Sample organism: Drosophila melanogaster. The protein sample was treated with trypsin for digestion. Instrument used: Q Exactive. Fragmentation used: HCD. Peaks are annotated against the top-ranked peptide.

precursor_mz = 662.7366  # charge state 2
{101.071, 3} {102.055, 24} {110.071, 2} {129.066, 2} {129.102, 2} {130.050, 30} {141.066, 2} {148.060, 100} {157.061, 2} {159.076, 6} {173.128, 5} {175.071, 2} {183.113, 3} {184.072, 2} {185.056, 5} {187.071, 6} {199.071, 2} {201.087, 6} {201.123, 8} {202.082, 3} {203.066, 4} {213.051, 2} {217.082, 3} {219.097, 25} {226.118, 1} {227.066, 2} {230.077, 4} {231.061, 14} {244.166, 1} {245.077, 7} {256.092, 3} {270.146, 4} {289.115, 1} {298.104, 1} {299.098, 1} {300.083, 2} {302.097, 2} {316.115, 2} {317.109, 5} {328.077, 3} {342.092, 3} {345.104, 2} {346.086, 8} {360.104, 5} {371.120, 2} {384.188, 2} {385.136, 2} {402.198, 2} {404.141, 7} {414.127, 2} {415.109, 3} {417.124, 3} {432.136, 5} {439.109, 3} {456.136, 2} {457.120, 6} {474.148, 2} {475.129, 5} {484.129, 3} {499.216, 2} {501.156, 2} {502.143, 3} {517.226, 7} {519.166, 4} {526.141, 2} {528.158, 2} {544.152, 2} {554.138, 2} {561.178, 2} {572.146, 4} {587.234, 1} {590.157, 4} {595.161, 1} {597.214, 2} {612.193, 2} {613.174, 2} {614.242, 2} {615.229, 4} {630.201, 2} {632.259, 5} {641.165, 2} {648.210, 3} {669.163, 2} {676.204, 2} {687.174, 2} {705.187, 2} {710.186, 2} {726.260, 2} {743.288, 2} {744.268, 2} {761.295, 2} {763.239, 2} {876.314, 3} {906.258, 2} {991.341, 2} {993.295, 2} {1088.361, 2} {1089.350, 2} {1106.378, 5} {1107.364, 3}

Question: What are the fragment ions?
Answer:
* 102.055 = E immonium
* 130.050 = y(1)-18
* 148.060 = y(1)
* 157.061 = internal SS-18
* 159.076 = internal DA-28
* 173.128 = a(2)
* 175.071 = internal SS
* 183.113 = b(2)-18
* 184.072 = internal SN-18
* 187.071 = internal DA
* 201.087 = y(2)-18
* 201.123 = b(2)
* 202.082 = internal SN
* 203.066 = internal DD-28
* 217.082 = internal DE-28
* 219.097 = y(2)
* 227.066 = internal DE-18
* 230.077 = internal ND
* 231.061 = internal DD
* 245.077 = internal DE
* 270.146 = b(3)-18
* 289.115 = internal SSN
* 299.098 = internal SND-18
* 302.097 = internal DDA
* 316.115 = y(3)-18
* 317.109 = internal SND
* 342.092 = internal DDE-18
* 345.104 = internal NDD
* 346.086 = internal DDD
* 360.104 = internal DDE
* 384.188 = b(4)-18
* 402.198 = b(4)
* 404.141 = internal SSND
* 417.124 = internal DDDA
* 432.136 = internal SNDD
* 474.148 = internal NDDE
* 475.129 = internal DDED
* 499.216 = b(5)-18
* 517.226 = b(5)
* 614.242 = b(6)-18
* 615.229 = b(6)-17
* 743.288 = b(7)-18
* 744.268 = b(7)-17
* 761.295 = b(7)
* 876.314 = b(8)
* 991.341 = b(9)
* 1088.361 = b(10)-18
* 1089.350 = b(10)-17
* 1106.378 = b(10)

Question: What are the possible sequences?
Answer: ISSNDDEDDDAE
Estimated confidence: almost certain, 99%

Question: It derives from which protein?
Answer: Large ribosomal subunit protein eL22 (RpL22, P50887), residues 288 to 299.

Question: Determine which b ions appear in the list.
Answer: b2, b4, b5, b7, b8, b9 and b10.

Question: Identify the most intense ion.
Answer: Ion y(1) is the peak at m/z 148.060: the last residue (E), charge 1+.